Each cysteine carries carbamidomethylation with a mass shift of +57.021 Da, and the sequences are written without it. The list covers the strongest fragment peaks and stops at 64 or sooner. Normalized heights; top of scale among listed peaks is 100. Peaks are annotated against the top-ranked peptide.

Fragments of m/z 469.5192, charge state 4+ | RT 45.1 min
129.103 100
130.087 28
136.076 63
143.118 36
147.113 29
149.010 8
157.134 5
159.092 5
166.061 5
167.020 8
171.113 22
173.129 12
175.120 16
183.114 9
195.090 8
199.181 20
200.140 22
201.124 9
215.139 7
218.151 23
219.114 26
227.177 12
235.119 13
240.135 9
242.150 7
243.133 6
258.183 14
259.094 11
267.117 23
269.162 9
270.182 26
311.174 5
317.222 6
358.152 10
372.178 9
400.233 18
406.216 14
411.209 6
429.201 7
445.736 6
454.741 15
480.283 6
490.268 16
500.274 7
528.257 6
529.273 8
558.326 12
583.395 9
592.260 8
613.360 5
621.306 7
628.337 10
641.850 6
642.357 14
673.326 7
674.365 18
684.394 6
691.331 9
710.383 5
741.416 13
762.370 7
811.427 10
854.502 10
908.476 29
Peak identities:
y1 +K 147.113
y2 +A 218.151
y3 +V 317.222
y4 +Y 480.283
y6 +GH 674.365
y7 +H 811.427
y7^2 406.216
y8 +P 908.476
y8^2 454.741
b2 +LG 171.113
b7 741.416
b8 +L 854.502
y1-H2O 129.103
y1-NH3 130.087
y2-H2O 200.140
y2-NH3 201.124
a2 143.118
internal-GLA 242.150
internal-GHY 358.152
internal-EEL 372.178
internal-PHGH 429.201
internal-KEEL 500.274
internal-PHGHYV 691.331
immonium Y 136.076
Rank 1: LGLAKEELLPHGHYVAK (99%)
Error: +3.3 ppm
Bonds covered: 10 of 16
Measured neutral mass: 1874.048 Da

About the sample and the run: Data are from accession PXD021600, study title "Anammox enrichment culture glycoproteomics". Organisms in this study: Candidatus Kuenenia stuttgartensis and Candidatus Brocadia sapporoensis. Conditions of this sample: material: enrichment culture biomass. Proteins were subjected to digestion with trypsin. Data were collected with HCD fragmentation on Q Exactive.